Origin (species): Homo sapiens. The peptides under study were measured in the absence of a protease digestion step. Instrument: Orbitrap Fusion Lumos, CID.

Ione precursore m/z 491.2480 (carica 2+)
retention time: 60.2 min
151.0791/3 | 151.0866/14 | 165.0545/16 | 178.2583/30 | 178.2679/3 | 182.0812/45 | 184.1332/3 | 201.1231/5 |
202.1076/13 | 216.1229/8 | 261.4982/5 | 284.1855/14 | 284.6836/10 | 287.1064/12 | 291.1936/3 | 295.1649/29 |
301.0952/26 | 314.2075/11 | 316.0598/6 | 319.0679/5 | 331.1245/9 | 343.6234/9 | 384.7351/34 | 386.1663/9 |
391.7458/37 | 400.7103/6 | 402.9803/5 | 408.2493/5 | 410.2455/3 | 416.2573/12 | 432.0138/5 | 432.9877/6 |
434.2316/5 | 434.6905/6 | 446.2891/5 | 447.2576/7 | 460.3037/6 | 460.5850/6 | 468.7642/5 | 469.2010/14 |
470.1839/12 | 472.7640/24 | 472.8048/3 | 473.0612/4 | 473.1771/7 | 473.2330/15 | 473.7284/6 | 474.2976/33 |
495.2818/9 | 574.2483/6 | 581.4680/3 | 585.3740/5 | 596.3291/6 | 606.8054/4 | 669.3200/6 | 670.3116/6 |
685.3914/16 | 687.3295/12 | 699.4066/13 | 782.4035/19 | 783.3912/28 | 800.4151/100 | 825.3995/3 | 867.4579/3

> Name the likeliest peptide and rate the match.
GVNDTSLLY (secure)

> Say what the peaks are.
182.0812 y1+ | 295.1649 y2+ | 314.2075 internal SLL | 331.1245 internal NDT | 386.1663 b4+ | 408.2493 y3+ | 469.2010 b5-H2O+ | 470.1839 b5-NH3+ | 495.2818 y4+ | 574.2483 b6+ | 596.3291 y5+ | 669.3200 b7-H2O+ | 687.3295 b7+ | 782.4035 b8-H2O+ | 783.3912 b8-NH3+ | 800.4151 b8+ | 825.3995 y7+

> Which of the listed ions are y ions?
y1, y2, y3, y4, y5 and y7.

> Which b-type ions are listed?
b4, b6, b7 and b8.